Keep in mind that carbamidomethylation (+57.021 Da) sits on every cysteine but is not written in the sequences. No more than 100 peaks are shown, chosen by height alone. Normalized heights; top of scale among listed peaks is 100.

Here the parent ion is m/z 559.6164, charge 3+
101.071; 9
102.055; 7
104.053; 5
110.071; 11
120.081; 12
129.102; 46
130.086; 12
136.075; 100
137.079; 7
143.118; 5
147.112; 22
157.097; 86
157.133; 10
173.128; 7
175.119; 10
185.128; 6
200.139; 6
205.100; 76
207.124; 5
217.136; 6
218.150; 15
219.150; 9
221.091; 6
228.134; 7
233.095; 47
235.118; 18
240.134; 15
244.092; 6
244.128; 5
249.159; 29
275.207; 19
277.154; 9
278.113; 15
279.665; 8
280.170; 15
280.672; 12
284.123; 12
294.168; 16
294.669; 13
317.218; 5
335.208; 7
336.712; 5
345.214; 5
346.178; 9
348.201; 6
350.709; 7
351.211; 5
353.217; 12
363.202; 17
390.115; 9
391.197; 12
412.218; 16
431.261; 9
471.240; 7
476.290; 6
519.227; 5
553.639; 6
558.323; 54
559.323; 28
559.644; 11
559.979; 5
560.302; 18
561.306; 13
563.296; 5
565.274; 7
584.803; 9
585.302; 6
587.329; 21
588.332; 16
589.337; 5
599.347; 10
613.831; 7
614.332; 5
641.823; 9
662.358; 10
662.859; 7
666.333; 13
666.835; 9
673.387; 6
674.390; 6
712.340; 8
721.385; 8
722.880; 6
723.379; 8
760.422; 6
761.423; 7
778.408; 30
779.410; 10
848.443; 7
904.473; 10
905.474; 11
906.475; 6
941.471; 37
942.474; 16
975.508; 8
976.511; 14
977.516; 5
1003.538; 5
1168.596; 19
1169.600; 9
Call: TMLYGGIYGYPADKK
Est. probability: 99%
Modified residues: none
Calculated mass: 1675.8280 Da
Explained intensity: 43%
Backbone bonds with an ion: 9 of 14
Protein: fructose-bisphosphatase (AXG93_2015s1180, A0A176W444)
Interpreted peaks:
ion	m/z
immonium M	104.053
y1-H2O	129.102
y1-NH3	130.086
immonium Y	136.075
immonium Y M+1	137.079
y1	147.112
a2	205.100
int GGI	228.134
b2	233.095
y2	275.207
int YGG	278.113
y5^2	279.665
int PAD	284.123
b3	346.178
int LYGG	391.197
int PADK	412.218
y8^2	471.240
y11^2	584.803
y11^2 M+1	585.302
y12^2	666.333
y12^2 M+1	666.835
y6	721.385
y13^2	722.880
y13^2 M+1	723.379
y7	778.408
y7 M+1	779.410
y8	941.471
y8 M+1	942.474
y11	1168.596
y11 M+1	1169.600

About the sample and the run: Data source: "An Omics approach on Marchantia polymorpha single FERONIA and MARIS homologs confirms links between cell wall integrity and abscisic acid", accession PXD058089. The sample under study is from Marchantia polymorpha. Sample conditions: run type: fraction series; material: thallus with rhizoids; pooled conditions: Tak-1, Tak-2, Mpfer-1, Mpmri-1; extract: strong cation exchange fractionation; fraction: SCX fraction 8. Proteolytic enzyme: trypsin. The instrument in this experiment was Q Exactive Plus; ions were fragmented by HCD.